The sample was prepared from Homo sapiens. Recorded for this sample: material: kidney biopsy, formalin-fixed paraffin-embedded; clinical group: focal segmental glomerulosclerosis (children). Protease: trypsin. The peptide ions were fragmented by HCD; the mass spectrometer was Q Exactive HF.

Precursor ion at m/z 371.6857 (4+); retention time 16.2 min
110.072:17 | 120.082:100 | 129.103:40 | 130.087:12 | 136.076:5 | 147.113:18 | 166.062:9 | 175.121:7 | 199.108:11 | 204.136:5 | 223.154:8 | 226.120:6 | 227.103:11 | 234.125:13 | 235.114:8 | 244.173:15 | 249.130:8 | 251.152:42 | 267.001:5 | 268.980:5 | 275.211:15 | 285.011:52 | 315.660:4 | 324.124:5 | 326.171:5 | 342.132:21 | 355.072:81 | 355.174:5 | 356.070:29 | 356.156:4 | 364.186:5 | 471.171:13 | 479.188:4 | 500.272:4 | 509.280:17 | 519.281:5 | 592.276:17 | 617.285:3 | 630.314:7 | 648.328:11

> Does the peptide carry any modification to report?
No, there is none to report.

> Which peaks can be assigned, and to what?
Imm-H at 110.07; Imm-F at 120.08; y1-18 at 129.10; y1-17 at 130.09; y1 at 147.11; PE-28 internal at 199.11; a2 at 223.15; PE internal at 227.10; y6^3 at 249.13; b2 at 251.15; y2 at 275.21; y5-18^2 at 315.66; PED-18 internal at 324.12; PED internal at 342.13; y6-18^2 at 364.19; HPED internal at 479.19; y4 at 519.28; b5 at 592.28; y10^2 at 617.29; y5-18 at 630.31; y5 at 648.33

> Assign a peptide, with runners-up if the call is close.
- LHPEDFPEEDKK (99%)

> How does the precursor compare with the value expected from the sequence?
Theory gives m/z 371.6820; the error is then +9.8 ppm.

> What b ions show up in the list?
b2 and b5.

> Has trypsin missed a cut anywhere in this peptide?
No cut occurred after K11, so the count is 1.